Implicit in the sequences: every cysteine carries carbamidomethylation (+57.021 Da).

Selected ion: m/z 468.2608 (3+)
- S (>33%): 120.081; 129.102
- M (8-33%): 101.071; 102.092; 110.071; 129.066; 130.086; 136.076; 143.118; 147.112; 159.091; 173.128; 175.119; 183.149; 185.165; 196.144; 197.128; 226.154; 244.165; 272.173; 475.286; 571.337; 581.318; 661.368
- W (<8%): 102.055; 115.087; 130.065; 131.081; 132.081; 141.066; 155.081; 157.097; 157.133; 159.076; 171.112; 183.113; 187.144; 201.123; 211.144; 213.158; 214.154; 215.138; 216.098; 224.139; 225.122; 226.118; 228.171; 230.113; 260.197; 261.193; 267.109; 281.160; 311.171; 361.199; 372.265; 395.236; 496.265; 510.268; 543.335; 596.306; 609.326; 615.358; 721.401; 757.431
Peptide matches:
- QLGLSDKWSQIK: 99%
Modifications: none; Precursor mass error: -0.7 ppm; Explained intensity: 36%; Cleavages seen: 7 of 11
Matched peaks:
101.071  a1
129.102  y1-18
130.086  y1-17
147.112  y1
159.091  W immonium
214.154  a2
224.139  b2-18
225.122  b2-17
260.197  y2
281.160  b3-18
395.236  y6(2+)
475.286  y4
496.265  y8(2+)
581.318  y10(2+)
596.306  b6-18
661.368  y5

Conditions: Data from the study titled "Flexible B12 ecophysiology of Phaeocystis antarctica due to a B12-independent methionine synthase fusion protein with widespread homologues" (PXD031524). Taxon: Phaeocystis antarctica. Tryptic digests of culture proteins; trap and C18 reverse-phase nano-LC (140 min gradient) on a Q Exactive Orbitrap, data-dependent top-10 MS2, label-free. Protein cleavage by trypsin. The experiment used Q Exactive as its mass spectrometer.